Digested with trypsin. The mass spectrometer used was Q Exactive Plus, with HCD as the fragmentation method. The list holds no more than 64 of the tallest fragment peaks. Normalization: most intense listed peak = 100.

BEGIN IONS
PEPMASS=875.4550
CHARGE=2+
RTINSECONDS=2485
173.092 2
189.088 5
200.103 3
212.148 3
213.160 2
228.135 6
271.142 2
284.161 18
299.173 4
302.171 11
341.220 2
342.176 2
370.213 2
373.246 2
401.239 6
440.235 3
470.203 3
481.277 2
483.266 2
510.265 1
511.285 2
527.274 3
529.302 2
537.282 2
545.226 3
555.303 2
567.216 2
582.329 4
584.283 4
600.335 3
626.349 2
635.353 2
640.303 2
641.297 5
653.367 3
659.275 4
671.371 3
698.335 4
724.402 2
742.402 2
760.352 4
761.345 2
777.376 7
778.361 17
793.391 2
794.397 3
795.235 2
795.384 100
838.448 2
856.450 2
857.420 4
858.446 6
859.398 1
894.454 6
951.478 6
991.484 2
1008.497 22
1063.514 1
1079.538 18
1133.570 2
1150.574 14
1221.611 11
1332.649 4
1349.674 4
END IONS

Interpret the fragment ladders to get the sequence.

The precursor at m/z 875.4550 with charge 2+ has a neutral mass of 1748.895 Da.

The y ladder begins at 19.018 (water plus a proton) and is read from the C-terminus:
y ion 212.148: +193.130 = a gap of unknown composition
y ion 440.235: +228.087 = a gap consistent with M + P, or N + N
y ion 527.274: +87.039 = S
y ion 584.283: +57.009 = G
y ion 698.335: +114.052 = perhaps N, or G + G
y ion 795.384: +97.049 = P
y ion 894.454: +99.070 = V
y ion 951.478: +57.024 = G
y ion 1008.497: +57.019 = G
y ion 1079.538: +71.041 = A
y ion 1150.574: +71.036 = A
y ion 1221.611: +71.037 = A
y ion 1349.674: +128.063 = Q
Spacing between the final y ion and MH+: 400.23 = a gap of unknown composition

b ions read from the N-terminal end; the starting point is a proton (1.007):
b2 189.088: +188.081 = a gap consistent with G + M, or S + T
b3 302.171: +113.083 = L/I
b4 401.239: +99.068 = V
b5 529.302: +128.063 = Q
b6 600.335: +71.033 = A
b7 671.371: +71.036 = A
b8 742.402: +71.031 = A
b ion 856.450: +114.048 = perhaps N, or G + G

These steps get as far as [gap 188.081]LVQAAAGGVP[gap 114.052]GS[gap 228.087][gap 193.130], leaving the gaps open. Any L could be I.

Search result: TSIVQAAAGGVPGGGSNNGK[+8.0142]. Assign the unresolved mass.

Gap 188.081 -> TS (188.080)
Gap 114.052 -> GG (114.043)
Gap 228.087 -> NN (228.086)
Gap 193.130 -> GK[+8.0142] (193.131)
Peptide mass: 1748.890 Da (calculated).

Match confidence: 0.99
Annotated peaks: 212.148 y2+, 440.235 y4+, 527.274 y5+, 584.283 y6+, 698.335 y8+, 795.384 y9+, 894.454 y10+, 951.478 y11+, 1008.497 y12+, 1079.538 y13+, 1150.574 y14+, 1221.611 y15+, 1349.674 y16+, 189.088 b2+, 302.171 b3+, 401.239 b4+, 529.302 b5+, 600.335 b6+, 671.371 b7+, 742.402 b8+, 856.450 b10+, 777.376 y9-H2O+, 778.361 y9-NH3+, 991.484 y12-NH3+, 1332.649 y16-NH3+, 284.161 b3-H2O+, 511.285 b5-H2O+, 582.329 b6-H2O+, 653.367 b7-H2O+, 724.402 b8-H2O+, 838.448 b10-H2O+, 373.246 a4+, 200.103 internal-QA, 213.160 internal-IV, 228.135 internal-VQ, 271.142 internal-QAA, 299.173 internal-VQA, 341.220 internal-IVQ, 342.176 internal-QAAA, 470.203 internal-PGGGSN